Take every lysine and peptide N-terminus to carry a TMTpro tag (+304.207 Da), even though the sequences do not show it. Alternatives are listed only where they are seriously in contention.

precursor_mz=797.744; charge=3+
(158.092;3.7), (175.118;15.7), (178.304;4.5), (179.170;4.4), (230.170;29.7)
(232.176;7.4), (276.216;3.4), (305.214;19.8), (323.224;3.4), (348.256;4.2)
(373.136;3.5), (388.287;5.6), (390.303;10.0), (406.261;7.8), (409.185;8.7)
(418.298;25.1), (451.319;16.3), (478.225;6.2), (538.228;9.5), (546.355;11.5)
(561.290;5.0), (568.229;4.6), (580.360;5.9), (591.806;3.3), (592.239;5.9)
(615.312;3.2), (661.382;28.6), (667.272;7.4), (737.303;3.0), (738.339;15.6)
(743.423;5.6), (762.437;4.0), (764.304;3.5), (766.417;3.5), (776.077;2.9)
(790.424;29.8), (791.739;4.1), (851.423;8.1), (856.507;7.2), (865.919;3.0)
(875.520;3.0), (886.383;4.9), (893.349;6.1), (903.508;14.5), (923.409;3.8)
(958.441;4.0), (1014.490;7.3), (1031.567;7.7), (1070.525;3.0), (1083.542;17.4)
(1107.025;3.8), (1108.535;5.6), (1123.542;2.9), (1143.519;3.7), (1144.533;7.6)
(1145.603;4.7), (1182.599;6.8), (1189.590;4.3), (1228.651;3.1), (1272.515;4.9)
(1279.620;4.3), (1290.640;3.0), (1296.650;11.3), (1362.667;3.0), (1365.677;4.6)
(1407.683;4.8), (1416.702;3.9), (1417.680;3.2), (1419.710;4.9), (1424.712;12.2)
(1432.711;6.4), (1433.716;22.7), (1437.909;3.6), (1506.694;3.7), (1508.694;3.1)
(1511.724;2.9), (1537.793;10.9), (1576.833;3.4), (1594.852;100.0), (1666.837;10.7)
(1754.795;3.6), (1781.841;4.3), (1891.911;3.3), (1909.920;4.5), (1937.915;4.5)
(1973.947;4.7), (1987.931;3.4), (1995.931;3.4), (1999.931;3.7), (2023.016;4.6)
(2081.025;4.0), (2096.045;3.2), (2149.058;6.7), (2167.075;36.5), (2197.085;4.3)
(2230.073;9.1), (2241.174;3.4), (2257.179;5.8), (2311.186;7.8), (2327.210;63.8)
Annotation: 175.118 y1 +R, 409.185 y3 +M[Dioxidation]A, 538.228 y4 +E, 667.272 y5 +E, 865.919 y11^2, 418.298 b1 +L, 546.355 b2 +Q, 661.382 b3 +D, 790.424 b4 +E, 903.508 b5 +I, 1031.567 b6 +Q, 1145.603 b7 +N, 158.092 y1-17, 1296.650 y8-64, 1424.712 y9-64, 1537.793 y10-64, 1666.837 y11-64, 1909.920 y13-64, 1228.651 b8-64, 390.303 a1, 791.739 precursor-18^3, 373.136 int. QDE, 305.214 whole tag
Match: LQDEIQNM[Oxidation]KEEM[Dioxidation]AR [0.90]
Mods: oxidation on M8 and dioxidation on M12 | Theoretical neutral mass: 2390.2067 Da | Bond coverage: 11 of 13 | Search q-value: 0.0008 | Protein match: Vimentin (Vim, P20152) | Position in protein: 365-378 | Taxon: Mus musculus | Measured neutral mass: 2390.210 Da | Order not fixed by the main ion series: M8-K9, M12-A13

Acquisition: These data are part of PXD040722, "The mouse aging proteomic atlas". Sample source (organism): Mus musculus. The sample: strain: C57BL/6J; genotype: wild type; mixed in run: ages 6, 15, 24 and 30 months. The protease used was trypsin. The instrument in this experiment was Orbitrap Fusion Lumos.